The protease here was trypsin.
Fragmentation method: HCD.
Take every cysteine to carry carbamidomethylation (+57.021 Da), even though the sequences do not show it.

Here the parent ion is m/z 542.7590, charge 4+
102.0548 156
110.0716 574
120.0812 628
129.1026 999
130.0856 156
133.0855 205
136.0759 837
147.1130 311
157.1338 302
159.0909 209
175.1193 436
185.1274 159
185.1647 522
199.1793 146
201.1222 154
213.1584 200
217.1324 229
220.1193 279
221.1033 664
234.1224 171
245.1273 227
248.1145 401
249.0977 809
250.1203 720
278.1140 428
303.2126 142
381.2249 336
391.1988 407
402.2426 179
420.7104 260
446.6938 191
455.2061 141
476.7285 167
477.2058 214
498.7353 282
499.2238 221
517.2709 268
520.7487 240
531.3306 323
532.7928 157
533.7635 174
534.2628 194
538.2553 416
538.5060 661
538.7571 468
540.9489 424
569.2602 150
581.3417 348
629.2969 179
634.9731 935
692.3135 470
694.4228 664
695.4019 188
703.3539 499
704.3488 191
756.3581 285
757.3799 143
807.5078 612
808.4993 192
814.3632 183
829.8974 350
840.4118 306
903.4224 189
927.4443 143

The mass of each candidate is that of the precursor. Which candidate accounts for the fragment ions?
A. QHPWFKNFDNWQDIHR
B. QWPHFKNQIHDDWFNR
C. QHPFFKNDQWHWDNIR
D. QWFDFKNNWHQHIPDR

Option C.

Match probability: 0.99
Fragment matches: immonium H at 110.0716; immonium F at 120.0812; immonium W at 159.0909; y(1) at 175.1193; b(2)-H2O at 248.1145; b(2)-NH3 at 249.0977; y(3) at 402.2426; y(6)++ at 420.7104; b(8)-H2O++ at 498.7353; b(8)-NH3++ at 499.2238; y(4) at 517.2709; precursor-H2O++++ at 538.2553; precursor-NH3++++ at 538.5060; precursor-NH3++++ iso1 at 538.7571; y(8)-NH3++ at 569.2602; y(14)+++ at 634.9731; y(10)++ at 692.3135; y(5) at 703.3539; y(11)++ at 756.3581; y(12)++ at 829.8974; y(6) at 840.4118; y(13)++ at 903.4224